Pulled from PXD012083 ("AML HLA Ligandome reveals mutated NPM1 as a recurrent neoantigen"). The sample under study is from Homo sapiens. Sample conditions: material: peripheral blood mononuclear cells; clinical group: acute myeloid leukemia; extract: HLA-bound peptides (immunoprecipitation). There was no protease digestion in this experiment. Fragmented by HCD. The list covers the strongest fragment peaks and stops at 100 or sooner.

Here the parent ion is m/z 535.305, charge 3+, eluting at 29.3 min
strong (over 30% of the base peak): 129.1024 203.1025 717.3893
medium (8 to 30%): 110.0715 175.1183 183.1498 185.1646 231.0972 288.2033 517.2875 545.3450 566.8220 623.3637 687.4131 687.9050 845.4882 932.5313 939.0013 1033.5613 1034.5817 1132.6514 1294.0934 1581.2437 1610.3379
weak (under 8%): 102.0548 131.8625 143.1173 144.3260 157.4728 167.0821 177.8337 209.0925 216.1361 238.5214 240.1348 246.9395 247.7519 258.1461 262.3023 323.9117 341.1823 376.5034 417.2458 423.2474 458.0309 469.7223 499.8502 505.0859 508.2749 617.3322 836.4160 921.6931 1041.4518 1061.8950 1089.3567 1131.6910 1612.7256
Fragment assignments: 717.3893 y6 | 203.1025 a2 | 1033.5613 y9 | 545.3450 y4 | 932.5313 y8 | 517.2875 y9++ | 623.3637 y11++ | 288.2033 y2 | 1132.6514 y10 | 566.8220 y10++ | 687.4131 y12++ | 175.1183 y1 | 231.0972 b2 | 845.4882 y7 | 240.1348 int(EK-H2O) | 258.1461 int(EK) | 102.0548 Imm-E | 341.1823 b3-H2O | 417.2458 y3 | 508.2749 y9-H2O++ | 423.2474 y7++ | 216.1361 int(SK)
ID: TEKLVTSKGDKELR, 0.99
PTMs: none; Elemental formula: C68H122N20O24; Matched intensity: 48%; Bond coverage: 11 of 13; Protein: Fibrinogen alpha chain (FGA, P02671); Order not fixed by the main ion series: T1-E2, G9-D10